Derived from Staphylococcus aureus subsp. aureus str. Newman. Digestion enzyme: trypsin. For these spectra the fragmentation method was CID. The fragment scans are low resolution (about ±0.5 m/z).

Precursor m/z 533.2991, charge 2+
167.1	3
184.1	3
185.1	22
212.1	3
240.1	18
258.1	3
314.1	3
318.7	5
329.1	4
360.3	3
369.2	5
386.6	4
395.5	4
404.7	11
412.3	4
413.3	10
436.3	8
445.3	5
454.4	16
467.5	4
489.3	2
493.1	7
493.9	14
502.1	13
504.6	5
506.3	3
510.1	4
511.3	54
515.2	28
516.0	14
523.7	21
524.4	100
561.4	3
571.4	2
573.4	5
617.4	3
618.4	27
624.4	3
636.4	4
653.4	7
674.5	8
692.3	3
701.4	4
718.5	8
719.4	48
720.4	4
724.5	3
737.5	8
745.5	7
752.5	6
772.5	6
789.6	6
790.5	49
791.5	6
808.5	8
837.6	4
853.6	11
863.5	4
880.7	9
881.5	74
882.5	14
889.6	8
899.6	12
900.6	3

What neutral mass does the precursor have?
1064.584 Da, which is the difference m/z − 1.00728 multiplied by 2.

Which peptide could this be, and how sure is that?
1) GTVATGR(+10)VER(+10)	confident

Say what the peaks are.
precursor-H2O++ at 524.4 | b9+ at 881.5 | y5-H2O+ at 618.4 | y1+ at 185.1 | b3-H2O+ at 240.1 | y8++ at 454.4 | b9+ M+1 at 882.5 | a9+ at 853.6 | y7++ at 404.7 | y3+ at 413.3 | y6+ at 737.5 | y8-H2O+ at 889.6 | y7+ at 808.5 | b7+ at 653.4 | b8+ at 752.5 | y6++ at 369.2 | b9-H2O+ at 863.5 | b4+ at 329.1 | b5-H2O+ at 412.3 | y4-H2O+ at 561.4 | y1-H2O+ at 167.1 | a8+ at 724.5 | b3+ at 258.1 | y2+ at 314.1